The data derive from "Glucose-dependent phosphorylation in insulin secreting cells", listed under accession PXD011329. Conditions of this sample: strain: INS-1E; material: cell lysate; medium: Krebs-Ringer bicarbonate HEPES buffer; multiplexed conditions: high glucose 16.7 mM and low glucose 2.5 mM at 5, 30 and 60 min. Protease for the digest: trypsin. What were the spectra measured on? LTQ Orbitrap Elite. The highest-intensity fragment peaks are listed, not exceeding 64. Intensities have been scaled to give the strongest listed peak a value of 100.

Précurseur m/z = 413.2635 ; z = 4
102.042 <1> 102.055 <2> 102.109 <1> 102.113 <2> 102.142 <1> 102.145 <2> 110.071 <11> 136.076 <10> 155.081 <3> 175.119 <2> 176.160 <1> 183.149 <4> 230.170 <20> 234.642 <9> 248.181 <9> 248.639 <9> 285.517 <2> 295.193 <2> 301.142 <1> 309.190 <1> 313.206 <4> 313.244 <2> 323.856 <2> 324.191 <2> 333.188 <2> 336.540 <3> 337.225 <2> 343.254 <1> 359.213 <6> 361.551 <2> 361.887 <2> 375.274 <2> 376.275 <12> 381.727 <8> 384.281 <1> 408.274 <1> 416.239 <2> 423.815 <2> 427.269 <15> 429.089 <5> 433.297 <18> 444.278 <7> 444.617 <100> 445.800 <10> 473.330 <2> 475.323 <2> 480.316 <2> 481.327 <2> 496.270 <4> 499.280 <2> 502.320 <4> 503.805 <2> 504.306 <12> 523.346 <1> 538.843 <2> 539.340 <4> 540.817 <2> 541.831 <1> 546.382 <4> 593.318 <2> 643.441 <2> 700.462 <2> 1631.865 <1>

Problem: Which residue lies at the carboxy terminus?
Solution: Lysine (K).

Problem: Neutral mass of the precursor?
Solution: 1649.025 Da, the result of (m/z minus 1.00728) times 4.

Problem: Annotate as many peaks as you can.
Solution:
* 376.275 = y1
* 433.297 = y2
* 546.382 = y3
* 700.462 = y5
* 359.213 = b1
* 496.270 = b2
* 248.639 = b2^2+
* 427.269 = b3^2+
* 504.306 = b5^2+
* 336.540 = b5^3+
* 102.055 = imm(E)
* 110.071 = imm(H)
* 230.170 = tag ion

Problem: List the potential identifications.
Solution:
* (+229.16)-EHK(+229.16)PGPIGK(+229.16) (prob. 99%)

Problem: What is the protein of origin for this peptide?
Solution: Proline-rich coiled-coil 2C (Prrc2c, A0ABK0LXS5), residues 2075 to 2083.

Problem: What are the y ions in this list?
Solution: y1, y2, y3 and y5.

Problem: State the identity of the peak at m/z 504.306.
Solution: m/z 504.306 is assigned as b5^2+, that is, the first 5 residues (EHKPG), charge 2+.